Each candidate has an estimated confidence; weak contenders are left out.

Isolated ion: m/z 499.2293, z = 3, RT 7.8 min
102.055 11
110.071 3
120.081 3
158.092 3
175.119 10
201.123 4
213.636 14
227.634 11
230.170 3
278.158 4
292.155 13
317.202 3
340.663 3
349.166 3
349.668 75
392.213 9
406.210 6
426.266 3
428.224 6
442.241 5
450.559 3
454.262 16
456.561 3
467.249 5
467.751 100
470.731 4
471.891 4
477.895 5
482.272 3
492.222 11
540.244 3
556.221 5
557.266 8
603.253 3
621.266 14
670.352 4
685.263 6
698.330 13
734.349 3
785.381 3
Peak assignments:
* 102.06 = imm. E
* 110.07 = imm. H
* 158.09 = y1-NH3
* 175.12 = y1
* 227.63 = b2++
* 230.17 = whole tag
* 292.16 = b3++
* 317.20 = b1
* 340.66 = b4-H2O++
* 349.67 = b4++
* 406.21 = b5++
* 426.27 = a2
* 454.26 = b2
* 470.73 = b6++
* 477.90 = p-CH4SO+++
* 492.22 = y4-CH4SO
* 556.22 = y4
* 621.27 = y5-CH4SO
* 685.26 = y5
* 698.33 = b4
* 734.35 = y6-CH4SO
Suggested sequence: [+229.1629]-SHEDIESM[+15.9949]M[+15.9949]R (confident)
Formula: C56[13C]4H99N16[15N]O23S2
Calculated monoisotopic mass: 1494.6646 Da
Mass error: +1.0 ppm
Intensity explained: 54%
Protein match: Acetyl-coenzyme A synthetase (acs, A0ABX6NI47)
Position in protein: 2-11
Protein's organism: Oceanidesulfovibrio marinus
Precursor neutral mass: 1494.666 Da
Stretches of unproven order: S7-M9

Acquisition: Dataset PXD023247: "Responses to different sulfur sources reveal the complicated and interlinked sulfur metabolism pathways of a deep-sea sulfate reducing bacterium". Sampled organism(s): Oceanidesulfovibrio marinus. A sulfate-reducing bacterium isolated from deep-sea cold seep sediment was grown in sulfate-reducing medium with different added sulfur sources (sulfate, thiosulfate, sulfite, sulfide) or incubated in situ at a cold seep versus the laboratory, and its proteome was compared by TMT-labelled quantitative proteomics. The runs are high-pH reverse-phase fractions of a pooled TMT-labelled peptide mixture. Sample details: run type: fraction series; strain: CS1; material: cells. Proteins were cut into peptides with trypsin. Measured on Q Exactive Plus (HCD).